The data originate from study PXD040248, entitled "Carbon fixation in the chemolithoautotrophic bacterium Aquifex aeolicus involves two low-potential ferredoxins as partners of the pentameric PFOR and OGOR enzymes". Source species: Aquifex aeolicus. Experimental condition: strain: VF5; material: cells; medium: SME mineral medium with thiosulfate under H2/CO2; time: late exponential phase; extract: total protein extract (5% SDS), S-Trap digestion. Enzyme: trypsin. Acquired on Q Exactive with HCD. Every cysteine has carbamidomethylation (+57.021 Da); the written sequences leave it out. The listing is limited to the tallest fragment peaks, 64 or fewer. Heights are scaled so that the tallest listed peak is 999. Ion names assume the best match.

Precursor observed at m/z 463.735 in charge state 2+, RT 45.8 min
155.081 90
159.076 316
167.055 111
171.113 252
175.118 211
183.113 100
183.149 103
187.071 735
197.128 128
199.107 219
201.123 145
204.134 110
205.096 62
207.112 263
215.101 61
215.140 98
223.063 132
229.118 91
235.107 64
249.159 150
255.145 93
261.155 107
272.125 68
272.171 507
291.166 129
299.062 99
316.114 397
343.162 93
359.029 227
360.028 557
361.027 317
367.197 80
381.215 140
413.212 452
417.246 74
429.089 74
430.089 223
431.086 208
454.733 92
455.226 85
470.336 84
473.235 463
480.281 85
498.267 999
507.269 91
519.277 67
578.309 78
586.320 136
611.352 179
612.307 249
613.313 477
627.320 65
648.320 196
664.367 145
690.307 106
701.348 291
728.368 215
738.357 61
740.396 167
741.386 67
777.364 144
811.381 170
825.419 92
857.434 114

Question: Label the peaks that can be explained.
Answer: 175.118: y1 +R; 272.171: y2 +P; 498.267: y4 +PE; 611.352: y5 +I; 740.396: y6 +E; 187.071: b2 +GE; 316.114: b3 +E; 255.145: y2-17; 159.076: a2

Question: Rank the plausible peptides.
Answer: GEEIPEPR (highly likely, 90%)

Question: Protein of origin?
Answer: Uncharacterized protein aq_250 (aq_250, O66611), residues 90 to 97.

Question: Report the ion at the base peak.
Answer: The annotation at m/z 498.267 is y4, which stands for the last 4 residues (PEPR), charge 1+.

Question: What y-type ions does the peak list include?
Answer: y1, y2, y4, y5 and y6.